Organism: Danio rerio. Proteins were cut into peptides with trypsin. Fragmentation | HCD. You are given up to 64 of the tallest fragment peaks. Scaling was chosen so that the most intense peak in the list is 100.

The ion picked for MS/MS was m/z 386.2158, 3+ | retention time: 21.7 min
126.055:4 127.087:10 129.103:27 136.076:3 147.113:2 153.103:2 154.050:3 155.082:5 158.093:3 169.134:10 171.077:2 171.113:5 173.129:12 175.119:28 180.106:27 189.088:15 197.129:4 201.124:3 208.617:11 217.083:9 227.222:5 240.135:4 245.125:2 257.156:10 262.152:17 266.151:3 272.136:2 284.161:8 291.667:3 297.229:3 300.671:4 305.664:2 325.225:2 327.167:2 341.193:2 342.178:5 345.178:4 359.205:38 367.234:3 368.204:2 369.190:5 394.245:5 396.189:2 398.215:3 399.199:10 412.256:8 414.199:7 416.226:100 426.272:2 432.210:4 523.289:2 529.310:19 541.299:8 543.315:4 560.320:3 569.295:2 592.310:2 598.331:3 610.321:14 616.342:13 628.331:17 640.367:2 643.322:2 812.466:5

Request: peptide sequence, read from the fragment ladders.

The precursor ion at m/z 386.2158 carries charge 3+, so its neutral mass is 1155.626 Da.

y series, read from the C-terminus, starting from water plus a proton (19.018):
y1 175.119: +156.101 = R
y2 262.152: +87.033 = S
y3 359.205: +97.053 = P
y4 416.226: +57.021 = G
y5 529.310: +113.084 = L/I
y6 616.342: +87.032 = S
y8 812.466: +196.124 = a gap consistent with P + V
Spacing between the final y ion and MH+: 344.17 = residues not identified by this step

From the N-terminus, the b series, with one proton (1.007) as its origin:
b2 217.083: +216.076 = a gap consistent with C + L/I, or D + T, or E + S
b3 345.178: +128.095 = K
b5 541.299: +196.121 = a gap consistent with P + V
b6 628.331: +87.032 = S

Partial sequence: {216.076}K{196.121}SLGPSR. L stands for leucine or isoleucine, which have the same mass.

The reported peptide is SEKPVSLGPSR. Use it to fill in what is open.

216.076: SE, 216.075 by calculation
196.121: PV, 196.121 by calculation
Whole peptide: calculated 1155.625 Da, measured 1155.626.

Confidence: confident, 99%
Ions assigned:
127.087 int GP-CO
155.082 int GP
158.093 y1-NH3
169.134 int PV-CO
171.113 int LG
173.129 int SL-CO
175.119 y1
180.106 y3++
189.088 a2
197.129 int PV
201.124 int SL
208.617 y4++
217.083 b2
245.125 y2-NH3
262.152 y2
266.151 int PVS-H2O
284.161 int PVS
305.664 b6-H2O++
325.225 int KPV
327.167 b3-H2O
341.193 y3-H2O
342.178 y3-NH3
345.178 b3
359.205 y3
398.215 y4-H2O
399.199 y4-NH3
412.256 int KPVS
416.226 y4
523.289 b5-H2O
529.310 y5
541.299 b5
598.331 y6-H2O
610.321 b6-H2O
616.342 y6
628.331 b6
812.466 y8